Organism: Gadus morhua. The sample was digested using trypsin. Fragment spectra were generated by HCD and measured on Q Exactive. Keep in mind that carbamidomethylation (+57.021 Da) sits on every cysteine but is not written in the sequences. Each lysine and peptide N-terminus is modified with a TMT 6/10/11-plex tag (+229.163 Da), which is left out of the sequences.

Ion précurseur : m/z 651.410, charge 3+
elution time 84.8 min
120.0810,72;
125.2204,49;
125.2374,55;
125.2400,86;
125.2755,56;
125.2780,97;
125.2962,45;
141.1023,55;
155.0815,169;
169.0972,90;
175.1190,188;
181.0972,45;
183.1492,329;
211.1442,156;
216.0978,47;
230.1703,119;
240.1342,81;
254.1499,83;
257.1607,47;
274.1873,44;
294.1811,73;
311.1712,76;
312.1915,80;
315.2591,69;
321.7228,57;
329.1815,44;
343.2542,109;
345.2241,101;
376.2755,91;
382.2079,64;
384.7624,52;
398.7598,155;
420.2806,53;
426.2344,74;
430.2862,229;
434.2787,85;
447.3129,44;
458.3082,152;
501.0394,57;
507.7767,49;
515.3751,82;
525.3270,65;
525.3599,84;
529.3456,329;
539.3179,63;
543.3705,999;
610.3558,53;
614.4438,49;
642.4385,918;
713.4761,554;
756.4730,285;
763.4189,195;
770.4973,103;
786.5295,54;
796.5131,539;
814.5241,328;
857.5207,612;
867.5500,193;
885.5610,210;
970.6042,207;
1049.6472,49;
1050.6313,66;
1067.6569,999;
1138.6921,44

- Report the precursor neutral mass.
  Taking the proton mass 1.00728 off the m/z and then multiplying by 3 gives 1951.208 Da.

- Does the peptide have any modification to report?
  Modifications to report: none.

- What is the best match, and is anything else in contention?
  ISLVATAPLTNLALAVR
Match confidence: high

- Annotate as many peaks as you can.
  int AP-CO at 141.1023 | int AP at 169.0972 | y1 at 175.1190 | int PL-CO at 183.1492 | int PL at 211.1442 | int TN at 216.0978 | intact tag at 230.1703 | y2-NH3 at 257.1607 | y2 at 274.1873 | int PLT-H2O at 294.1811 | int LTN-H2O at 311.1712 | int PLT at 312.1915 | a1 at 315.2591 | int LTN at 329.1815 | b1 at 343.2542 | y3 at 345.2241 | int PLTN at 426.2344 | b2 at 430.2862 | y4 at 458.3082 | a3 at 515.3751 | y10-H2O++ at 525.3270 | b3-H2O at 525.3599 | y5 at 529.3456 | int PLTNL at 539.3179 | b3 at 543.3705 | int PLTNLA at 610.3558 | a4 at 614.4438 | b4 at 642.4385 | b5 at 713.4761 | y7 at 756.4730 | a6 at 786.5295 | b6-H2O at 796.5131 | b6 at 814.5241 | y8 at 857.5207 | b7-H2O at 867.5500 | b7 at 885.5610 | y9 at 970.6042 | y10-H2O at 1049.6472 | y10-NH3 at 1050.6313 | y10 at 1067.6569 | y11 at 1138.6921

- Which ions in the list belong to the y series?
  y1, y2, y3, y4, y5, y7, y8, y9, y10 and y11.

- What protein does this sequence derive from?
  Si:dkey-4e7.3 (si:dkey-4e7.3, A0A8C4ZH03), residues 150 to 166.